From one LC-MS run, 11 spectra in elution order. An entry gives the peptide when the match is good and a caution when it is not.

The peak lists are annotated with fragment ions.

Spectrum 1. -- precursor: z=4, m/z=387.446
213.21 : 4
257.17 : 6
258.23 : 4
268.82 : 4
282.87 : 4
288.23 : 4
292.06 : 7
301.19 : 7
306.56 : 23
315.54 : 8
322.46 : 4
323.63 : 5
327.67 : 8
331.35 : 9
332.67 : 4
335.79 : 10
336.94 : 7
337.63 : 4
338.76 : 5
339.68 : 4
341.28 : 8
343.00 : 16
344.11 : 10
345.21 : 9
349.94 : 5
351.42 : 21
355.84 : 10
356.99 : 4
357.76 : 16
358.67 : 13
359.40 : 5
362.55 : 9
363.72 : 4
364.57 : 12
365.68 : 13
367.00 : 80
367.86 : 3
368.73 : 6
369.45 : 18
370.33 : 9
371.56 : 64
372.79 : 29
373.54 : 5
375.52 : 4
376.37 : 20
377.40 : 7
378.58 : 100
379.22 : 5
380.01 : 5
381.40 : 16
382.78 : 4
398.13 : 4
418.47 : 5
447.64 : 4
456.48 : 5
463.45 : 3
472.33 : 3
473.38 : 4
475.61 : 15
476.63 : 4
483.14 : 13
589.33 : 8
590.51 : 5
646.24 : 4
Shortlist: unknown

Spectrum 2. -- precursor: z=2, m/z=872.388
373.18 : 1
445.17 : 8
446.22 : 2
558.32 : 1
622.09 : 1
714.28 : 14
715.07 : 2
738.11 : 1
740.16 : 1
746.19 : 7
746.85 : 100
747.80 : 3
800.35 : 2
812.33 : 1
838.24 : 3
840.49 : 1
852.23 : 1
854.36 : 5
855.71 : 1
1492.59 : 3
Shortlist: unassigned

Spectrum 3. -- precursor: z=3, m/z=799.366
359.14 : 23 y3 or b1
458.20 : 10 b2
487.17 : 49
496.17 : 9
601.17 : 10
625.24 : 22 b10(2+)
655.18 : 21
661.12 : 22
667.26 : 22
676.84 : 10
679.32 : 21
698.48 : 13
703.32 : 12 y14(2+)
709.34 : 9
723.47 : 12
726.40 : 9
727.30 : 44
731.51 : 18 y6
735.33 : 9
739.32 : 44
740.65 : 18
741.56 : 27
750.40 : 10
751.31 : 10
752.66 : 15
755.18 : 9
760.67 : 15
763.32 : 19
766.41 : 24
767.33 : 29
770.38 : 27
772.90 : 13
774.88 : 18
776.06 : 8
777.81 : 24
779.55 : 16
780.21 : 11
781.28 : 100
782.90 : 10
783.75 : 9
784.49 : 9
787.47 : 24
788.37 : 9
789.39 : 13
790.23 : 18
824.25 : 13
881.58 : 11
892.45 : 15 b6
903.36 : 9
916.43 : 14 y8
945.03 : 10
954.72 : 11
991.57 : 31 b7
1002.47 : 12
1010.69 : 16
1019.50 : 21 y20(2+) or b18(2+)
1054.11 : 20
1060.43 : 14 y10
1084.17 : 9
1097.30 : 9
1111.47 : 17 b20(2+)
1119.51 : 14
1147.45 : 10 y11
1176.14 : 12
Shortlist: {"(+229.16)-EVM(+15.99)ESAVGNSSGSGQNEESPR": "90%"}
Elemental formula: C91[13C]4H155N28[15N]O41S; Source protein: F-box only protein 28 (FBXO28, Q9NVF7); Protein positions: 326-346

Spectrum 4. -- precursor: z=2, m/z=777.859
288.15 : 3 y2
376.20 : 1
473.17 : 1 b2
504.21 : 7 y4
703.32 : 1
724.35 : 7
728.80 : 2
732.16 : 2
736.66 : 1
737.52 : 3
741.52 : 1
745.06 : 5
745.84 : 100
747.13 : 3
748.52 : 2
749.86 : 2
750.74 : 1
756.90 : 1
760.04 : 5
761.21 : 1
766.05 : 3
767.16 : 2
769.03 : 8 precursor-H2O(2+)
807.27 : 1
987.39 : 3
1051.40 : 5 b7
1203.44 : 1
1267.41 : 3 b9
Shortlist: {"(+229.16)-NEM(+15.99)QGMDSELR": "85%", "(+229.16)-NEMQGM(+15.99)DSELR": "5%"}
Elemental formula: C58[13C]4H104N17[15N]O24S2; Source protein: Endoribonuclease Dicer (DICER1, Q9UPY3); Protein positions: 1780-1790

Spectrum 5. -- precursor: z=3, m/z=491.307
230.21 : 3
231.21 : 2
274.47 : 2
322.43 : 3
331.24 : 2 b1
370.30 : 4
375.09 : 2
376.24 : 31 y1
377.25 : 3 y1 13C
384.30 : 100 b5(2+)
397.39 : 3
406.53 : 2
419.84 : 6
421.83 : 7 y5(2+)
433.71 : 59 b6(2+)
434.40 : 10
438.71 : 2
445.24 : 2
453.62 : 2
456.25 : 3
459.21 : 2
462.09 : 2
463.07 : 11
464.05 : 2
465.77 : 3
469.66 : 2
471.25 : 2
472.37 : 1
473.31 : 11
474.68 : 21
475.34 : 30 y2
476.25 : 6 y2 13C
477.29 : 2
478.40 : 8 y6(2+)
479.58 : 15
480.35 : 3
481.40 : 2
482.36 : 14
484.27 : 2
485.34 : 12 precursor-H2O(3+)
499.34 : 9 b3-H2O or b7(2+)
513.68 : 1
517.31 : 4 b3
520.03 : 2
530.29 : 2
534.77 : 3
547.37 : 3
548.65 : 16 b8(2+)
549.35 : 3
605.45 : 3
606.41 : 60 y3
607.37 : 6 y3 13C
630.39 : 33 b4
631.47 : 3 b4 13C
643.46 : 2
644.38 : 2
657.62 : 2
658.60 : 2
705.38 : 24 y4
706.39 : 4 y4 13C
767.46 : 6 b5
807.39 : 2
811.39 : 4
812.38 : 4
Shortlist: {"(+229.16)-TSVLHVMVK(+229.16)": "95%"}
Elemental formula: C61[13C]8H120N14[15N]2O16S; Source protein: Pyruvate dehydrogenase phosphatase regulatory subunit, mitochondrial (PDPR, Q8NCN5); Protein positions: 210-218

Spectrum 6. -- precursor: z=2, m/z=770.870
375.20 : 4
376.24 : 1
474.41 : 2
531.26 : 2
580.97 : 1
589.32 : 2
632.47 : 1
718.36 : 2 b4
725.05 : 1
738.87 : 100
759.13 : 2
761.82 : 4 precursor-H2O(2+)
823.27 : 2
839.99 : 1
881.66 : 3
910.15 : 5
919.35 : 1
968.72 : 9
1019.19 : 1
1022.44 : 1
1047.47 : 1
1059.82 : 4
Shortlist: {"(+229.16)-ETEELM(+15.99)AWMR": "40%", "(+229.16)-ETEELMAWM(+15.99)R": "20%", "something unlisted": "40%"}

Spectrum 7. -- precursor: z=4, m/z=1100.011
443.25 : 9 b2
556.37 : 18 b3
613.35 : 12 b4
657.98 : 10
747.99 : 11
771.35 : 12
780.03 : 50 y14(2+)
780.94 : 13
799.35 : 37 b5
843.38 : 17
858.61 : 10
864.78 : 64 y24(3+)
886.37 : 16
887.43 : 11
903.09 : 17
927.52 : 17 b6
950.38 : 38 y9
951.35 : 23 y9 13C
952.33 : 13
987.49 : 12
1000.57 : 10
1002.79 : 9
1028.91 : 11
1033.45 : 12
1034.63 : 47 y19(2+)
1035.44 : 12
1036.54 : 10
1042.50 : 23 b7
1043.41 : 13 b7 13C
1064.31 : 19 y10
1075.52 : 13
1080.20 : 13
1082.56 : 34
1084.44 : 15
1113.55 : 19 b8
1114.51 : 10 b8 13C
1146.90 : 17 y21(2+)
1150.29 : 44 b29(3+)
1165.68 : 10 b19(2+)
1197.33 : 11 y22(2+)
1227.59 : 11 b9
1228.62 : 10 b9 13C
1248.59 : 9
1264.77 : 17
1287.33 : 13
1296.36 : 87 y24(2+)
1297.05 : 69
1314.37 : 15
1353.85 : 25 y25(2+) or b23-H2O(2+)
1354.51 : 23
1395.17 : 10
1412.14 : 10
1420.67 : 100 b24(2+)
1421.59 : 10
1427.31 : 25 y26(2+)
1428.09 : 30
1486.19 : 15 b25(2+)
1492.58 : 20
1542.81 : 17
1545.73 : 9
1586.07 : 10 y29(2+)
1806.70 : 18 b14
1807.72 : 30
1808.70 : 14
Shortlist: {"(+229.16)-NVLGWQDANSTEFDPTTSHPVVVDMPEHNPGQM(+15.99)GGTMR": "70%", "(+229.16)-NVLGWQDANSTEFDPTTSHPVVVDMPEHNPGQMGGTM(+15.99)R": "30%"}
Source protein: CTP synthase 1 (CTPS1, P17812); Protein positions: 412-449

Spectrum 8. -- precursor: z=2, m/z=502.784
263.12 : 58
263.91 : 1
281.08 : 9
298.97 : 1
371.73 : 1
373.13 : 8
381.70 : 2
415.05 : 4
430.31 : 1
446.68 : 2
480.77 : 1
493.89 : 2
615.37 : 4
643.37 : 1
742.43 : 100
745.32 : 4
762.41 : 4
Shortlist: none found

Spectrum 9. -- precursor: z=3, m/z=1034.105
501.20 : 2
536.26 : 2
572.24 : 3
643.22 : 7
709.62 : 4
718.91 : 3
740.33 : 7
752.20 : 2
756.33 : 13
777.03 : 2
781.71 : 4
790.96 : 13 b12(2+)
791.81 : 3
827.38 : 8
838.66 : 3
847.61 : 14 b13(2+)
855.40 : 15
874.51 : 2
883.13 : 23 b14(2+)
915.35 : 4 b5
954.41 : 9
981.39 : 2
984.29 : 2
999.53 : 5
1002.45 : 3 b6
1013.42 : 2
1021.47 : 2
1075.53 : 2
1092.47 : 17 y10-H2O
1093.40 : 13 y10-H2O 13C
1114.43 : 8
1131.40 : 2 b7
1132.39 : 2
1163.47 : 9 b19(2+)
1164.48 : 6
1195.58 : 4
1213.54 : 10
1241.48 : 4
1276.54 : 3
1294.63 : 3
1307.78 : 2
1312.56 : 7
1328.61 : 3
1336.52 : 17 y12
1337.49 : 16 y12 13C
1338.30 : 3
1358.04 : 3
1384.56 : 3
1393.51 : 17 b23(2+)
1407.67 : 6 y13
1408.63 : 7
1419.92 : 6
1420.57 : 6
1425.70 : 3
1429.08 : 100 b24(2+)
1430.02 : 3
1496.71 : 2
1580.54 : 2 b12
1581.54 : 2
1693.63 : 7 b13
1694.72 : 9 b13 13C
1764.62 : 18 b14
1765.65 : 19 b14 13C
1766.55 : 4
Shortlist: {"(+229.16)-DM(+15.99)YMESEGGDGYLAPENGYLM(+15.99)EAAPE": "35%", "(+229.16)-DMYM(+15.99)ESEGGDGYLAPENGYLM(+15.99)EAAPE": "25%", "something unlisted": "40%"}

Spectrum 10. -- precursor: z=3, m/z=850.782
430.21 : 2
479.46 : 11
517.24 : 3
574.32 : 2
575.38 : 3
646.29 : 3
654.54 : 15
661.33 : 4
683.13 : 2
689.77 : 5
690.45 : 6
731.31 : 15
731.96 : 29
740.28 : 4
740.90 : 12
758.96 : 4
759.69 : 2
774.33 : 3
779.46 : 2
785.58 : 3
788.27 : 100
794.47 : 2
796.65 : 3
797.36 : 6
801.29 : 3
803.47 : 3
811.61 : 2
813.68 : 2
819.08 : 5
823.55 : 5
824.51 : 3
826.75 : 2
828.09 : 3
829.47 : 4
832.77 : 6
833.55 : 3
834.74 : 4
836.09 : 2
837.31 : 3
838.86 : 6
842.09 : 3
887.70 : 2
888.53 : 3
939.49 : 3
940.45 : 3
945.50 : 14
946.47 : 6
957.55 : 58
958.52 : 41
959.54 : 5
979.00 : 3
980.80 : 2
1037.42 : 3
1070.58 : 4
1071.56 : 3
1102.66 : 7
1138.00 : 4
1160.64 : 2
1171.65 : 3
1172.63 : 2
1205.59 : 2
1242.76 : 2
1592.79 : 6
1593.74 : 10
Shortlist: none found

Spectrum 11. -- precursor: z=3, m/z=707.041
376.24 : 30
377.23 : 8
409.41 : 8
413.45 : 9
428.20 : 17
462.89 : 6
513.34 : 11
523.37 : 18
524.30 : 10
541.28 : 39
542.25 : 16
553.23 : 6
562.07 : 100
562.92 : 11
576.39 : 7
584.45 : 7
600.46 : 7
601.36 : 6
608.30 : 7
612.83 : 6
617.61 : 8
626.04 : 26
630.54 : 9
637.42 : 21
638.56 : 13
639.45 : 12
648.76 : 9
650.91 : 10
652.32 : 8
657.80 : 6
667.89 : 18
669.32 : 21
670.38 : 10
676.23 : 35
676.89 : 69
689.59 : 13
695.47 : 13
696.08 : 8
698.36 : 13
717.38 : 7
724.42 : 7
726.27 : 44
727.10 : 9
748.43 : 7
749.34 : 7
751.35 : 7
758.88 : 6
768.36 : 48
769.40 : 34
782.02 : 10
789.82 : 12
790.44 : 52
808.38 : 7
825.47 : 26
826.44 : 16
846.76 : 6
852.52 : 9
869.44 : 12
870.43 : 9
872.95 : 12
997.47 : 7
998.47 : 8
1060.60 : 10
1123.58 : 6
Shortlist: no peptide assigned

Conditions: The sample analysed here came from Homo sapiens. Sample details: run type: fraction series; strain: Jurkat; material: cells; health: T-cell acute lymphoblastic leukemia cell line; time: 4 hours; tmt channels: vehicle (DMSO) x3, ALV1 1 µM, ALV2 1 µM; fraction: 2. Peptides were produced with trypsin as the protease. Mass spectrometer: Orbitrap Fusion Lumos. Fragmentation method: CID. MS2 resolution: low (0.5 m/z tolerance).